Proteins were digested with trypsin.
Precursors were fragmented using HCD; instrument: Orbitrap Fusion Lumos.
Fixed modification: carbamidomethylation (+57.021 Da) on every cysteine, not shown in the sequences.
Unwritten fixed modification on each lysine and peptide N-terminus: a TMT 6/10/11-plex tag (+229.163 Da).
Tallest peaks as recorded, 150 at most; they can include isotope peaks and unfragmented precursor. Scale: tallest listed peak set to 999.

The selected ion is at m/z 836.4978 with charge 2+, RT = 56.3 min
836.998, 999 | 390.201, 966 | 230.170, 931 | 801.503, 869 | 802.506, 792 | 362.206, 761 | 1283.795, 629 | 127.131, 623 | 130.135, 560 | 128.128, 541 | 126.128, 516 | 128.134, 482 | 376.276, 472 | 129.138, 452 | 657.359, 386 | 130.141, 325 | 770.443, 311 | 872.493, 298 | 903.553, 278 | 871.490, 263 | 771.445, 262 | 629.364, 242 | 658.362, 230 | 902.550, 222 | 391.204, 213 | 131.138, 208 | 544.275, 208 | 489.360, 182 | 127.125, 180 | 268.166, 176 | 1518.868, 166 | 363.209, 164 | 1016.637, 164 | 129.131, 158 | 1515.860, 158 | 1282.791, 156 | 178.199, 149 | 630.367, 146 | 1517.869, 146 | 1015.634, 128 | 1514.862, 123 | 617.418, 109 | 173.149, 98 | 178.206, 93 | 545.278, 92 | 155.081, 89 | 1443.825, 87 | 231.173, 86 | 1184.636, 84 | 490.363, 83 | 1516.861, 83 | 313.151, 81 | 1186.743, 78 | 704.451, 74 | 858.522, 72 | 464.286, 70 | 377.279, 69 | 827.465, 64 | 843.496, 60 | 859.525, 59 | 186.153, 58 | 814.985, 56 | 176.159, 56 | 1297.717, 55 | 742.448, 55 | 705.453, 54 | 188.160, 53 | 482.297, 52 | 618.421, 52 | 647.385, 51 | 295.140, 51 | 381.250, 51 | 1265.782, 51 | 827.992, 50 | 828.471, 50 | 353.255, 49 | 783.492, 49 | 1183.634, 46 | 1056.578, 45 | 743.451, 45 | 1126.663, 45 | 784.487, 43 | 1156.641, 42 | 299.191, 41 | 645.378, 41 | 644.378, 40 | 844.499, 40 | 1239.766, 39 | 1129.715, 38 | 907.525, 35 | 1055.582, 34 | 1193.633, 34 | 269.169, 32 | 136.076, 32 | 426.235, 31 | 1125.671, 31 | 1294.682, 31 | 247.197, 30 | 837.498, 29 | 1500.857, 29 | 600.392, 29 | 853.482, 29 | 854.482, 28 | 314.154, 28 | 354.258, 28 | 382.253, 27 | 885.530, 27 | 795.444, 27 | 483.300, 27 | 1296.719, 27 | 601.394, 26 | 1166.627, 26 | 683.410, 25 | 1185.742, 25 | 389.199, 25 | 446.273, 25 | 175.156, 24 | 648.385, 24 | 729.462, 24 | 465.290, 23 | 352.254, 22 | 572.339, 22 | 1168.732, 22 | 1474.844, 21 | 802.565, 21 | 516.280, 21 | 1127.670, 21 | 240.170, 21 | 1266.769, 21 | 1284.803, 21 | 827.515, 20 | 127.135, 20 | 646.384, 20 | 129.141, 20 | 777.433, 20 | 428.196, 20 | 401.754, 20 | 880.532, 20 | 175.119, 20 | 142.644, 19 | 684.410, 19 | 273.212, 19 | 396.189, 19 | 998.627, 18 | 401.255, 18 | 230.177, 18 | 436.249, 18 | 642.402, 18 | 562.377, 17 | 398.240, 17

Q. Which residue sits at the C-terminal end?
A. Lysine, written K.

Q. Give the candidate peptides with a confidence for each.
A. CPGLLTPSQIK, 99%

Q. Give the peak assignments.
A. 376.276 -> y1 +K, 489.360 -> y2 +I, 617.418 -> y3 +Q, 704.451 -> y4 +S, 801.503 -> y5 +P, 401.255 -> y5++, 902.550 -> y6 +T, 1015.634 -> y7 +L, 1185.742 -> y9 +GL, 1282.791 -> y10 +P, 390.201 -> b1 +C, 544.275 -> b3 +PG, 657.359 -> b4 +L, 770.443 -> b5 +L, 871.490 -> b6 +T, 1055.582 -> b8 +PS, 1183.634 -> b9 +Q, 1296.719 -> b10 +I, 600.392 -> y3-NH3, 783.492 -> y5-H2O, 885.530 -> y6-NH3, 853.482 -> b6-H2O, 362.206 -> a1, 516.280 -> a3, 629.364 -> a4, 742.448 -> a5, 843.496 -> a6, 155.081 -> int PG, 268.166 -> int PGL, 295.140 -> int PSQ-H2O, 313.151 -> int PSQ, 381.250 -> int PGLL, 426.235 -> int PSQI, 482.297 -> int PGLLT, 230.170 -> whole tag, 126.128 -> tag reporter, 127.125 -> tag reporter, 127.131 -> tag reporter, 127.135 -> tag reporter, 128.128 -> tag reporter, 128.134 -> tag reporter, 129.131 -> tag reporter, 129.138 -> tag reporter, 129.141 -> tag reporter, 130.135 -> tag reporter, 130.141 -> tag reporter, 131.138 -> tag reporter, 231.173 -> whole tag isotope, 269.169 -> int PGL isotope, 314.154 -> int PSQ isotope, 363.209 -> a1 isotope, 377.279 -> y1 isotope, 382.253 -> int PGLL isotope, 391.204 -> b1 isotope, 483.300 -> int PGLLT isotope, 490.363 -> y2 isotope, 545.278 -> b3 isotope, 618.421 -> y3 isotope, 630.367 -> a4 isotope, 658.362 -> b4 isotope, 705.453 -> y4 isotope, 743.451 -> a5 isotope, 771.445 -> b5 isotope, 802.506 -> y5 isotope, 844.499 -> a6 isotope, 854.482 -> b6-H2O isotope

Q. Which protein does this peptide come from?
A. 5-hydroxyisourate hydrolase (Urah, Q9CRB3), residues 52 to 62.